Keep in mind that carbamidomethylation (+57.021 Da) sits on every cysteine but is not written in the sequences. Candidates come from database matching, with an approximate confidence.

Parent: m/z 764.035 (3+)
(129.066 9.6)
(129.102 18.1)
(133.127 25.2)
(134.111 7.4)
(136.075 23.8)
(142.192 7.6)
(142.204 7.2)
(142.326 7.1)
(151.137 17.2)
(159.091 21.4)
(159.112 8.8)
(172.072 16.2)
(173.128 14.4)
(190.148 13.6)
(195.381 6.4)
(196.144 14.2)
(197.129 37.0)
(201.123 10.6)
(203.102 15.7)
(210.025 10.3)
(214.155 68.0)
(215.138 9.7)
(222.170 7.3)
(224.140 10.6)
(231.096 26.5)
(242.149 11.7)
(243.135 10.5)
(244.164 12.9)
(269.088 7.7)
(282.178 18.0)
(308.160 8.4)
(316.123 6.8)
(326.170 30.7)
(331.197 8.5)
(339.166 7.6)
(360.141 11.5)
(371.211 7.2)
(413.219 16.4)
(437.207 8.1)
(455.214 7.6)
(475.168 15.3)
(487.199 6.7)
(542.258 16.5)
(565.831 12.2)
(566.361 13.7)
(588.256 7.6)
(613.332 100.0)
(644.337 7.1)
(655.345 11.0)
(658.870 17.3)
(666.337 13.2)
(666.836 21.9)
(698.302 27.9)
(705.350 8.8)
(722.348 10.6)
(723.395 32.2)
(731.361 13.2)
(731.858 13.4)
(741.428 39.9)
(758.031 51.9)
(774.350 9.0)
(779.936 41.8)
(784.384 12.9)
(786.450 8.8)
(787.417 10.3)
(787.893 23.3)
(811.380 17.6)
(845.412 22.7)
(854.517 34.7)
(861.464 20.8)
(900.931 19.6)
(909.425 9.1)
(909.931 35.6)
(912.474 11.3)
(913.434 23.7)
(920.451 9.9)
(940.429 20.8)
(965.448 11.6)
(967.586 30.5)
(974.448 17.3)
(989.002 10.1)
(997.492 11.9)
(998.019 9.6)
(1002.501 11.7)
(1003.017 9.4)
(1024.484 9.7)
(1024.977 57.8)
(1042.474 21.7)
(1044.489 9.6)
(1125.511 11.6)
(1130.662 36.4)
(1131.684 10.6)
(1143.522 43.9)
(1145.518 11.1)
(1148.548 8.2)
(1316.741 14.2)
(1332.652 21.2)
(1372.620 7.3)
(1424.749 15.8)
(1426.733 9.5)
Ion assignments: 151.137 y1 +K(+4); 282.178 y2 +M; 413.219 y3 +M; 542.258 y4 +E; 655.345 y5 +I; 784.384 y6 +E; 913.434 y7 +E; 1042.474 y8 +E; 1143.522 y9 +T; 1332.652 y11 +GK(+4); 666.836 y11++; 731.361 y12++ +E; 787.893 y13++ +L; 845.412 y14++ +D; 909.931 y15++ +E; 974.448 y16++ +E; 1024.977 y17++ +T; 242.149 b2 +QI; 133.127 y1-H2O; 134.111 y1-NH3; 1125.511 y9-H2O; 722.348 y12-H2O++; 900.931 y15-H2O++; 965.448 y16-H2O++; 224.140 b2-H2O; 326.170 b3-NH3; 455.214 b4-NH3; 698.302 b6-H2O; 811.380 b7-H2O; 940.429 b8-H2O; 214.155 a2; 758.031 parent-H2O+++; 360.141 int. TEE; 475.168 int. TEED; 487.199 int. EEDL; 731.858 y12++ isotope
Plausible peptides: {"QITEEDLEGK(+4)TEEEIEMMK(+4)": "99%"}
Intensity explained: 44% | Bond coverage: 16 of 18 | Protein: U4/U6.U5 small nuclear ribonucleoprotein 27 kDa protein (SNRNP27, Q8WVK2) | Protein positions: 87-105 | Organism: Homo sapiens | Stretches of unproven order: Q1-I2, G9-K10

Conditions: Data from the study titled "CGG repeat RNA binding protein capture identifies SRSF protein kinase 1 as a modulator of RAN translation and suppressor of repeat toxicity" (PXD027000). The sample material stems from Homo sapiens. Conditions of this sample: strain: HEK293T; material: cells; extract: FLAG pull-down of PP7-tagged RNA. Digest: trypsin. Instrument used: Orbitrap Fusion. Fragmentation used: HCD.